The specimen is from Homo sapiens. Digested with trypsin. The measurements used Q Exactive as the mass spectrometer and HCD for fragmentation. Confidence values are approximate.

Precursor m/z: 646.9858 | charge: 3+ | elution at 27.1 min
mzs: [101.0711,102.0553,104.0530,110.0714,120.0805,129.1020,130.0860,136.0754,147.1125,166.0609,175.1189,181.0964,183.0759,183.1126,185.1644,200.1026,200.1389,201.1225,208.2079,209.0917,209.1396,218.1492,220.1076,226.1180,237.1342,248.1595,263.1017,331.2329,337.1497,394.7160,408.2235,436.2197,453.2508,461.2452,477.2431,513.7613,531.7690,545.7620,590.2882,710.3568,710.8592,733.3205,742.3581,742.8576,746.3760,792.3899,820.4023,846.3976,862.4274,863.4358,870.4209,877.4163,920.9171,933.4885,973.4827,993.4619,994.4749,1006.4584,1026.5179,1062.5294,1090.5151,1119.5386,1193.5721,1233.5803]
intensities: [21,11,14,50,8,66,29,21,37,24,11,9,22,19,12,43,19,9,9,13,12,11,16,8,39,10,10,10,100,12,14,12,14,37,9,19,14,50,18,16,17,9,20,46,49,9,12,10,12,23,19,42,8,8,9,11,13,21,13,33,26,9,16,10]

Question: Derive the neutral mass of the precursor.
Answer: Result 1937.936 Da; calc: (m/z − 1.00728) × 3.

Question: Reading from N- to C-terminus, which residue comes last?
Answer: Q, that is, glutamine.

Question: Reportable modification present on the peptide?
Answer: No, none to report.

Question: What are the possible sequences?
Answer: AQLQQHNLEMVGEGTRQ (confident, 99%)

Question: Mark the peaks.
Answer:
101.0711,immonium Q
102.0553,immonium E
104.0530,immonium M
110.0714,immonium H
183.0759,b2-NH3
200.1026,b2
461.2452,y4
531.7690,b9²⁺
590.2882,y5
746.3760,y7
820.4023,b7
870.4209,y15²⁺
877.4163,y8
933.4885,b8
1006.4584,y9
1062.5294,b9
1119.5386,y10
1193.5721,b10
1233.5803,y11

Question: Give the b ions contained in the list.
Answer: b2, b7, b8, b9 and b10.

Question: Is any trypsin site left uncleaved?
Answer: 1; cleavage was missed after R16.